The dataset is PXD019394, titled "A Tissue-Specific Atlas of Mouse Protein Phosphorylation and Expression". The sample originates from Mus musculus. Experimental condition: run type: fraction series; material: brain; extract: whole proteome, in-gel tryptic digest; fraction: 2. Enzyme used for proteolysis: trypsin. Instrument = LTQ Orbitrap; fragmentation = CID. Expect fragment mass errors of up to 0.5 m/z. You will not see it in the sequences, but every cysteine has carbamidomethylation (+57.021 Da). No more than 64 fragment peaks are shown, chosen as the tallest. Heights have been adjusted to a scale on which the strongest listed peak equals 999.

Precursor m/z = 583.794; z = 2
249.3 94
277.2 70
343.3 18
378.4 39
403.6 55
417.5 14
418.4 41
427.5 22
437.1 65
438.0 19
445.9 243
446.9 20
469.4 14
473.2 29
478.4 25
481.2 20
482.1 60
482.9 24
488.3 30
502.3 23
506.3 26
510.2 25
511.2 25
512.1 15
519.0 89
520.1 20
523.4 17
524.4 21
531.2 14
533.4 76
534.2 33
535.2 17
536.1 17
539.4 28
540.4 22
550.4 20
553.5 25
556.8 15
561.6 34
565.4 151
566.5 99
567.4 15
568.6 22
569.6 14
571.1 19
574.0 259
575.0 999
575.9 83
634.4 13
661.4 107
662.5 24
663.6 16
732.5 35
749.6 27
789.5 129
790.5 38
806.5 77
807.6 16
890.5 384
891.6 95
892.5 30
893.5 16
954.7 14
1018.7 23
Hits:
- YLTGAQDGSVR 99%
Modified residues: none | Molecular formula: C49H79N15O18 | Monoisotopic mass: 1165.5728 Da | Matched intensity: 62% | Neutral mass: 1165.573 Da | Cleavage: one end was not made by the enzyme
Fragment assignments: a2 at 249.3, b2 at 277.2, b3 at 378.4, y4 at 418.4, y9²⁺ at 445.9, a5 at 478.4, b5-H2O at 488.3, y10²⁺ at 502.3, b5 at 506.3, y5 at 533.4, y5+i at 534.2, precursor-H2O²⁺ at 575.0, b6 at 634.4, y6 at 661.4, y6+i at 662.5, y8 at 789.5, y8+i at 790.5, b8 at 806.5, b8+i at 807.6, y9 at 890.5, y9+i at 891.6